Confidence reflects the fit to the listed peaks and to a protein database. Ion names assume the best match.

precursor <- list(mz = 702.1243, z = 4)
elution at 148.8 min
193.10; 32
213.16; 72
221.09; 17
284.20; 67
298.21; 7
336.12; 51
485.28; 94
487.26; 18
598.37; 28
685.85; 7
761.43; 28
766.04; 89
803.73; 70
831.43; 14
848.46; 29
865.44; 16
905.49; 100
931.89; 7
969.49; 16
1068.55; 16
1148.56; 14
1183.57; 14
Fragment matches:
b2: 213.16
b3: 284.20
internal LAL: 298.21
y5: 487.26
y14++: 685.85
y23+++: 766.04
y24+++: 803.73
y8: 831.43
y19++: 969.49
y23++: 1148.56
Suggested sequence: VLALLGDSVTTDHISPAGNIKTDSPAGR, probability 90%
Error: +0.4 ppm; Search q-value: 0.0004; From protein: Aconitate hydratase (acnA-I, Q88L24); Residues: 683-710; Protein's organism: Pseudomonas putida; Measured neutral mass: 2804.468 Da

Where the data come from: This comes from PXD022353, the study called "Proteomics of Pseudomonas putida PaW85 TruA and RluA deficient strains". Derived from Pseudomonas putida KT2440. Conditions of this sample: strain: PaW85 (KT2440 isogenic); material: whole cells; genotype: rluA deletion; medium: M9 glucose + casamino acids; time: mid-log phase. Enzyme used for proteolysis: trypsin. Mass spectrometer: LTQ Orbitrap XL.